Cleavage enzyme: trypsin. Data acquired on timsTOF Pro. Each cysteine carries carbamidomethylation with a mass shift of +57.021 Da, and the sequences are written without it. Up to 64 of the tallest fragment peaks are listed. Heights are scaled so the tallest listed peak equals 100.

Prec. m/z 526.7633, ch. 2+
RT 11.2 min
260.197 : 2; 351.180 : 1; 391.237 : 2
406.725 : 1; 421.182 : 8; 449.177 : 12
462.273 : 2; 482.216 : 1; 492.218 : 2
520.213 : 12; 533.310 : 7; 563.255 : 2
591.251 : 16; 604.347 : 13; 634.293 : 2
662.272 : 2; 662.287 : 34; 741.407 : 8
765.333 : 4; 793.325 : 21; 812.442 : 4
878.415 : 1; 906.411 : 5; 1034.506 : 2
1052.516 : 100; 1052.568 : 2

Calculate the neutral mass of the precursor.
Neutral mass = 2 × (m/z − 1.00728) = 1051.512 Da.

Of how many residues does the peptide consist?
Its length is 10 residues.

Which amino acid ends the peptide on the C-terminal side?
K = lysine.

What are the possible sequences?
(pyro)-QEAHAAAMIK, high, 99%

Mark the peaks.
260.197 (y2), 391.237 (y3), 406.725 (y8(2+)), 421.182 (a4), 449.177 (b4), 462.273 (y4), 492.218 (a5), 520.213 (b5), 533.310 (y5), 563.255 (a6), 591.251 (b6), 604.347 (y6), 634.293 (a7), 662.287 (b7), 741.407 (y7), 765.333 (a8), 793.325 (b8), 812.442 (y8), 878.415 (a9), 906.411 (b9), 1052.516 (prec)

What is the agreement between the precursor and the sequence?
The error is 0.0 ppm, given a calculated m/z of 526.7633.

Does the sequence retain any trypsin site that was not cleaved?
No site was missed.